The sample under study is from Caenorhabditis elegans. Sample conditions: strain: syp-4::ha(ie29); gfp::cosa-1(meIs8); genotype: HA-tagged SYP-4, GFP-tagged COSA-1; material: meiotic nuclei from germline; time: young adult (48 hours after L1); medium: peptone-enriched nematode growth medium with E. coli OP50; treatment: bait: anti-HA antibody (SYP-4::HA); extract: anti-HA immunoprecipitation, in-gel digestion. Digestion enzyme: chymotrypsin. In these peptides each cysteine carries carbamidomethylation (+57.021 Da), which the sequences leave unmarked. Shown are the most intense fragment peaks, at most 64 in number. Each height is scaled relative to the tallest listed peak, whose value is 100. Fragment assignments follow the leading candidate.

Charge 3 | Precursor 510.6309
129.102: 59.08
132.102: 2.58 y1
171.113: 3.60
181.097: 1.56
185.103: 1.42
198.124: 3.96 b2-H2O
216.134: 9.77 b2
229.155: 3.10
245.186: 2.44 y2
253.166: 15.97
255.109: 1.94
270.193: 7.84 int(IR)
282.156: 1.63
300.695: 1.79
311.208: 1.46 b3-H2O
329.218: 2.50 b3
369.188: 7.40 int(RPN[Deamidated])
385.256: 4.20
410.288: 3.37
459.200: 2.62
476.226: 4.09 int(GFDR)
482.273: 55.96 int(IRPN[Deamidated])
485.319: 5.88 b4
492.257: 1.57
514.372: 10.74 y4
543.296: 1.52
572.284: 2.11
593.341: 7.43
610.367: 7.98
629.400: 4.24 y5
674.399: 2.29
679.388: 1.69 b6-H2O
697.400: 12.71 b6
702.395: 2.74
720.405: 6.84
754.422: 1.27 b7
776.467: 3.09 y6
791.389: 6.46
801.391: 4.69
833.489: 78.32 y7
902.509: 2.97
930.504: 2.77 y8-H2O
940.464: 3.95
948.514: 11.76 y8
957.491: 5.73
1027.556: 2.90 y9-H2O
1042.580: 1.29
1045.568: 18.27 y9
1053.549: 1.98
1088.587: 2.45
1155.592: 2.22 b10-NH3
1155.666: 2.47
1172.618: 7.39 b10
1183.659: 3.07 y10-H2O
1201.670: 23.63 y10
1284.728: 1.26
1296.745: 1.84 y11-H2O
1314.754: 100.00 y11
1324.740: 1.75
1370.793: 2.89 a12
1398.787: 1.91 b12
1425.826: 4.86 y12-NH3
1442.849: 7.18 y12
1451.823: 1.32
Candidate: SKIRPN[Deamidated]GFDRILL
Probability: 0.99
Other possibilities: none found
Elemental formula: C69H116N20O19
Calculated monoisotopic mass: 1528.8726 Da
Error: -1.1 ppm
Share of listed intensity explained: 71%
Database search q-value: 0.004
Protein match: 26S rRNA (cytosine-C(5))-methyltransferase nsun-1 (nsun-1, Q9TYV5)
Species: Caenorhabditis elegans
Observed mass: 1528.871 Da